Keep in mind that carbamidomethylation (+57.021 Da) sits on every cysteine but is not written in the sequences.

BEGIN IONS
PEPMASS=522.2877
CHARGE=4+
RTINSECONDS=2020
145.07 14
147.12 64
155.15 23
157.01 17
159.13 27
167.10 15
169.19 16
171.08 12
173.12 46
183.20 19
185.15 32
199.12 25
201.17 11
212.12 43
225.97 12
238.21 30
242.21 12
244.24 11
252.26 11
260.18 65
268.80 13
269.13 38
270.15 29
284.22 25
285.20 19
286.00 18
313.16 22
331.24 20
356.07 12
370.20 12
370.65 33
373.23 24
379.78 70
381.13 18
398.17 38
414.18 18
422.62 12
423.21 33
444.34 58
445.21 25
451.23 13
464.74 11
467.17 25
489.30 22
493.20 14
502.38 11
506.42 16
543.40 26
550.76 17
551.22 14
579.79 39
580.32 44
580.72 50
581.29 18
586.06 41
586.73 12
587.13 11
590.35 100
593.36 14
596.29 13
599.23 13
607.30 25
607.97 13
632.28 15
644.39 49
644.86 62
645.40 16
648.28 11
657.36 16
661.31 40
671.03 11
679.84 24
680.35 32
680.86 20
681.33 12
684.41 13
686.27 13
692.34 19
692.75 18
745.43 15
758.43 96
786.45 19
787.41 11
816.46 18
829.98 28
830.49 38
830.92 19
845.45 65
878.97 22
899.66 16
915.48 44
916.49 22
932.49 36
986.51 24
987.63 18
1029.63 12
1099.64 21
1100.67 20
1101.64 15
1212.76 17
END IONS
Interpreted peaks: y1 +K (147.12) | y2 +L (260.18) | y3 +L (373.23) | y4 +A (444.34) | y5 +V (543.40) | y10²⁺ (580.32) | y11²⁺ +E (644.86) | y12²⁺ +A (679.84) | y15²⁺ +GNE (829.98) | y16³⁺ +P (586.06) | b2 +GT (159.13) | b4 +AT (331.24) | b7 +PGN (599.23) | b10²⁺ +EAE (464.74) | y2-H2O (242.21) | b3-H2O (212.12) | b4-H2O (313.16) | b6-H2O (467.17)
Rank 1: GTATPGNEAEFRQALVALLK (99%)
Theoretical neutral mass: 2085.1219 Da
Mass error: -0.1 ppm
Bonds covered: 12 of 19
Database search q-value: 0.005
Organism: Chlamydomonas reinhardtii
Precursor neutral mass: 2085.122 Da
Residues the ladder does not order: G1-T2, A3-T4, G6-N7, F11-L15

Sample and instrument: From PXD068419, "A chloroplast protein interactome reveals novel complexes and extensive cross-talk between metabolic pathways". Sampled organism(s): Chlamydomonas reinhardtii. Conditions of this sample: material: cells; genotype: expressing Venus-3xFLAG-tagged chloroplast protein; treatment: anti-FLAG affinity purification; medium: TP medium, air bubbling, 150 umol photons m-2 s-1 light; extract: FLAG pull-down eluate, in-gel tryptic digest. Digestion of the proteins employed trypsin. The instrument was Orbitrap Fusion Lumos. Low-resolution MS/MS; allow 0.5 m/z on fragment masses.